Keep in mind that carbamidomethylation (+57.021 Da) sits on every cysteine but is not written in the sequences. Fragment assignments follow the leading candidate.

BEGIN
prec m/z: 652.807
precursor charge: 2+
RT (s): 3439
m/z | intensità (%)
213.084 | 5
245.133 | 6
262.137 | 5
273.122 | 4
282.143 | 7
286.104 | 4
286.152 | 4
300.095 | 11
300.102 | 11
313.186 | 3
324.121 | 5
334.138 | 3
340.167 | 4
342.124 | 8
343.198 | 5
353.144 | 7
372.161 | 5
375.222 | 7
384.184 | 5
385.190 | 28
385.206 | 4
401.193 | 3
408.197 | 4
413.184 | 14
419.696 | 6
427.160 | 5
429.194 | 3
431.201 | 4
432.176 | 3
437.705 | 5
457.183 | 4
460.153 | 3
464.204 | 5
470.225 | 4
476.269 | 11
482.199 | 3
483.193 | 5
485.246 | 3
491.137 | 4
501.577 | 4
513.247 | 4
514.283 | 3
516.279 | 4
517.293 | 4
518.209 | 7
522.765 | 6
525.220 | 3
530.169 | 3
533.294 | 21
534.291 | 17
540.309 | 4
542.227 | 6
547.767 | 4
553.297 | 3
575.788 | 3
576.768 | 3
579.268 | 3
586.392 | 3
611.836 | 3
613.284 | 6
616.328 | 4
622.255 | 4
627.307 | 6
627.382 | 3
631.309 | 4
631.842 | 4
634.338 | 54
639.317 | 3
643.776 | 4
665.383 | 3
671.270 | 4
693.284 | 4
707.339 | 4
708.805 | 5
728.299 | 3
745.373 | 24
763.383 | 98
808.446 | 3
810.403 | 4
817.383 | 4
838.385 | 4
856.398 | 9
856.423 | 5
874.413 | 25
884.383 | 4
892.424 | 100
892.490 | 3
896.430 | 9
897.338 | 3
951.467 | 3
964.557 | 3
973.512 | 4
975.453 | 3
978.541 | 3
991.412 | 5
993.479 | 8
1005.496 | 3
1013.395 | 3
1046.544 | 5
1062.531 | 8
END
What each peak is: y2 262.137; y3 375.222; y4 476.269; y5 533.294; y6 634.338; y7 763.383; y8 892.424; y9 1005.496; y10 1062.531; b3 300.102; b4 413.184; b5 542.227; b6 671.270; y6-H2O 616.328; y7-H2O 745.373; y8-H2O 874.413; y8-H2O(2+) 437.705; y10-H2O(2+) 522.765; a4 385.190; GLEE internal 429.194
Matches:
  [Gln->pyro-Glu]-QMGLEETGTLDK (prob. 0.99)
Chemical formula: C54H89N13O22S; Monoisotopic mass: 1303.5966 Da; Bond coverage: 9 of 11

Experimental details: Peptides were generated by digestion with trypsin. These spectra were measured on timsTOF Pro.